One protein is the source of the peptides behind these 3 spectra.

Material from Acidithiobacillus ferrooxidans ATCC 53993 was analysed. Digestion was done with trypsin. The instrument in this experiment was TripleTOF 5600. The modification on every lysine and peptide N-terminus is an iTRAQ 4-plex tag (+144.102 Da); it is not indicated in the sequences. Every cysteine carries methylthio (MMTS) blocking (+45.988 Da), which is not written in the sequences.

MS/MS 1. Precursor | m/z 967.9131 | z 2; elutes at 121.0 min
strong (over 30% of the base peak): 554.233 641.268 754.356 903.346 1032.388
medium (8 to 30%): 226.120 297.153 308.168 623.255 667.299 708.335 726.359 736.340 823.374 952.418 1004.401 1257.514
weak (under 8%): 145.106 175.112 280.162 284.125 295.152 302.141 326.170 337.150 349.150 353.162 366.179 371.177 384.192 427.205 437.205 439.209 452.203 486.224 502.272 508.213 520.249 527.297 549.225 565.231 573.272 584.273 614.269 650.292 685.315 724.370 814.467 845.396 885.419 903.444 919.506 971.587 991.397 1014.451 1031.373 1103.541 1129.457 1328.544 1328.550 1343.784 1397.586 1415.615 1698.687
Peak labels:
mz,ion
297.153,PQA internal
308.168,b1
439.209,b2
520.249,y5
554.233,b3
623.255,b4-H2O
641.268,b4
726.359,a5
736.340,b5-H2O
754.356,b5
885.419,y9-H2O
903.346,b6
903.444,y9
1014.451,y10-H2O
1032.388,b7
1129.457,b8
1257.514,b9
1328.544,b10
1397.586,b11-H2O
1698.687,b14-H2O
Rank 1: YMDSICEPQASAETLS (high)

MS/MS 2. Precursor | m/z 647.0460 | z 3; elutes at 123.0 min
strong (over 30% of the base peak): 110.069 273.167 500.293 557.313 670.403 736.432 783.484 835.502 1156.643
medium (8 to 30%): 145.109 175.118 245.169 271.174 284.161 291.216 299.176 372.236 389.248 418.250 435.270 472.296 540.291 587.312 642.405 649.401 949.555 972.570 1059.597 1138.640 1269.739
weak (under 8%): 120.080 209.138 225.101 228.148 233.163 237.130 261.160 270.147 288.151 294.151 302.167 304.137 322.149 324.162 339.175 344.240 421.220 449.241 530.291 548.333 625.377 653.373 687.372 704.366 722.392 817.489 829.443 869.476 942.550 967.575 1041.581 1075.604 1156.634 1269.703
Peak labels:
mz,ion
110.069,immonium H
120.080,immonium F
145.109,whole tag
175.118,y1
233.163,IF-CO internal
245.169,a1
261.160,IF internal
271.174,y2-NH3
273.167,b1
304.137,PSH-H2O internal
322.149,PSH internal
344.240,a2
372.236,b2
418.250,y7++
421.220,PSHV internal
435.270,y3
449.241,STIF internal
472.296,a3
500.293,b3
530.291,y9++
540.291,b4-NH3
557.313,b4
642.405,a5
649.401,y5
653.373,b5-NH3
670.403,b5
736.432,y6
783.484,b6
817.489,y7-H2O
835.502,y7
949.555,b8-H2O
967.575,b8
972.570,y8
1041.581,y9-H2O
1059.597,y9
1138.640,y10-H2O
1156.643,y10
1269.739,y11
Rank 1: QVQGILPSHVSTIFLR (high)

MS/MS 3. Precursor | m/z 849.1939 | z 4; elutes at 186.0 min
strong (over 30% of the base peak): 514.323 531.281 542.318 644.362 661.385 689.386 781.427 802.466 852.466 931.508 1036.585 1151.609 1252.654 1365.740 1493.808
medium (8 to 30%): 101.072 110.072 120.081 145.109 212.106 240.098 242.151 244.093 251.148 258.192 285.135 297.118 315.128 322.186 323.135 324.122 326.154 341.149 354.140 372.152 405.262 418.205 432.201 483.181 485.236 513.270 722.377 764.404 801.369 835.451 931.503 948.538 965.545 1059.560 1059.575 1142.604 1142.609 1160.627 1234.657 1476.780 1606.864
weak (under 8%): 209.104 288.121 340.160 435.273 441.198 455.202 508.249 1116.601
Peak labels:
mz,ion
101.072,immonium Q
110.072,immonium H
120.081,immonium F
145.109,whole tag
209.104,AH internal
242.151,IQ internal
244.093,NE internal
251.148,HL internal
258.192,b1
285.135,FH internal
315.128,AGGE internal
322.186,IAH internal
405.262,b2
418.205,y3
432.201,FHF internal
513.270,y4-H2O
514.323,a3
531.281,y4
542.318,b3
644.362,y5
689.386,b4
764.404,y6-NH3
781.427,y6
802.466,b5
835.451,y7-NH3
852.466,y7
931.508,b6
965.545,y8
1036.585,y9
1059.575,b7
1142.609,b8-H2O
1151.609,y10
1160.627,b8
1234.657,y11-H2O
1252.654,y11
1365.740,y12
1476.780,y13-NH3
1493.808,y13
1606.864,y14
Rank 1: IFHFLEQTQQGAGGEIQLTDAIAHLLNER (high)

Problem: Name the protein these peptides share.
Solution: UTP--glucose-1-phosphate uridylyltransferase (galU, Q5U755).

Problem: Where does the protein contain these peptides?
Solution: QVQGILPSHVSTIFLR (89-104), IFHFLEQTQQGAGGEIQLTDAIAHLLNER (214-242), YMDSICEPQASAETLS (283-298).

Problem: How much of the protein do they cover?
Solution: Coverage by residue: 61 of 298 (20%).